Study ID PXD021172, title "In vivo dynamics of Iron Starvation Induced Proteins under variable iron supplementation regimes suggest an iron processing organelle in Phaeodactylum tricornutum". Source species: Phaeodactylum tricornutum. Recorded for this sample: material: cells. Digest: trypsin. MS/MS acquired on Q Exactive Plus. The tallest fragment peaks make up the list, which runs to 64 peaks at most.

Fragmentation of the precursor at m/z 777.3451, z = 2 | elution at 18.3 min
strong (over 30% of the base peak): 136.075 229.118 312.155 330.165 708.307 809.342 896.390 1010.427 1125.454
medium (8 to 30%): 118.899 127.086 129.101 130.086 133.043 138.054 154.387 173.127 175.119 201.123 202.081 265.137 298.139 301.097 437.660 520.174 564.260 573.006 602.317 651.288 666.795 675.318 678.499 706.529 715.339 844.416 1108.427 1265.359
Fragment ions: 175.119 y1, 564.260 y5, 651.288 y6, 708.307 y7, 896.390 y9, 1010.427 y10, 1125.454 y11, 229.118 b2, 330.165 b3, 1108.427 y11-NH3, 312.155 b3-H2O, 201.123 a2, 202.081 int(NS), 133.043 imm C(cam)
Rank 1: LDTVDNSTGSASAC[+57.0215]R (prob. 0.99)
Share of listed intensity explained: 57%
Bond coverage: 9 of 14
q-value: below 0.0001
Protein: Elongation factor Tu, chloroplastic (PHATRDRAFT_8917, B7FPD7)
Position in protein: 443-457
Organism: Phaeodactylum tricornutum
Precursor neutral mass: 1552.676 Da